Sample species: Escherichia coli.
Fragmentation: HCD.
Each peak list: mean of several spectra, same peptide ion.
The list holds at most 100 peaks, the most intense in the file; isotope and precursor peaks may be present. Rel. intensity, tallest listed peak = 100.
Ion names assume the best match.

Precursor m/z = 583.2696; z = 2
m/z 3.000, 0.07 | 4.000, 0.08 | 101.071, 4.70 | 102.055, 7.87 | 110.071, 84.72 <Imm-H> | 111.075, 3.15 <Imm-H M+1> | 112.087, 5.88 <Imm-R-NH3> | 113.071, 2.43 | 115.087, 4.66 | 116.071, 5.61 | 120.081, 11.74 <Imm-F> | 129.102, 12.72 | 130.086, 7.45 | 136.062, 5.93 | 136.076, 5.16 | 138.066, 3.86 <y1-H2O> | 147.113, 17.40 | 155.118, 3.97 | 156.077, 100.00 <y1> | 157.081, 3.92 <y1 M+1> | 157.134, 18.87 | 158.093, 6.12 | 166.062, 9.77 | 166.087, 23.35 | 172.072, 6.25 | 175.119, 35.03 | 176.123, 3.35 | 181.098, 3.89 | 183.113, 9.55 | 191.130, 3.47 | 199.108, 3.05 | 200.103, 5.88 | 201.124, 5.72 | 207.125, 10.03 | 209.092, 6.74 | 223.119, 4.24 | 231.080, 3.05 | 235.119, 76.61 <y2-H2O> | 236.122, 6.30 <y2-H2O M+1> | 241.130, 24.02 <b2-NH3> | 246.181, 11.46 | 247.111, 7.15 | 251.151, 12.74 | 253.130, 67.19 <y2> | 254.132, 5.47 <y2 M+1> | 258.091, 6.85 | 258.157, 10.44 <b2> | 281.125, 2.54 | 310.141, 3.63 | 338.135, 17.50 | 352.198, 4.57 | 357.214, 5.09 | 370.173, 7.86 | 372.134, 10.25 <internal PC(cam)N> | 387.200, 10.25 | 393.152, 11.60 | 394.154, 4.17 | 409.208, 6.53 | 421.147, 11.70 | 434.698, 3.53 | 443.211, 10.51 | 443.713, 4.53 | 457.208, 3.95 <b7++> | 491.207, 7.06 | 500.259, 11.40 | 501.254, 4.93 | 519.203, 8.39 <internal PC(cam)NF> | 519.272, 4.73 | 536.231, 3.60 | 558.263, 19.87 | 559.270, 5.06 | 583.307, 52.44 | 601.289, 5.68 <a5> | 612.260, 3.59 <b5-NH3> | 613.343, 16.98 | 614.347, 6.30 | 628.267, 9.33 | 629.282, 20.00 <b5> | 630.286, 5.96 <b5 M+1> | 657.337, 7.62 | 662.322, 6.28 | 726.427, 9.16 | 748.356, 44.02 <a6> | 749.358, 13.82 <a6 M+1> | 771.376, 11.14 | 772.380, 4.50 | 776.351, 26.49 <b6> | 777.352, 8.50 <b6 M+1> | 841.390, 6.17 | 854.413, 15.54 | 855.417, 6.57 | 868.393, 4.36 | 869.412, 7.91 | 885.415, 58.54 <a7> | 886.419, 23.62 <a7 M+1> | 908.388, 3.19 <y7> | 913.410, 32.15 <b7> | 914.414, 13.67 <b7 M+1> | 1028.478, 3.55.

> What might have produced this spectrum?
TRPC(cam)NFHPH
Match confidence: very high
Lower-ranked matches: nothing close

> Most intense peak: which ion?
m/z 156.077, ion y1, the last residue (H), charge 1+.

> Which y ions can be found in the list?
y1, y2 and y7.

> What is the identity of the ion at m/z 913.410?
The ion b7 gives the peak at m/z 913.410; it corresponds to the first 7 residues (TRPCNFH), charge 1+.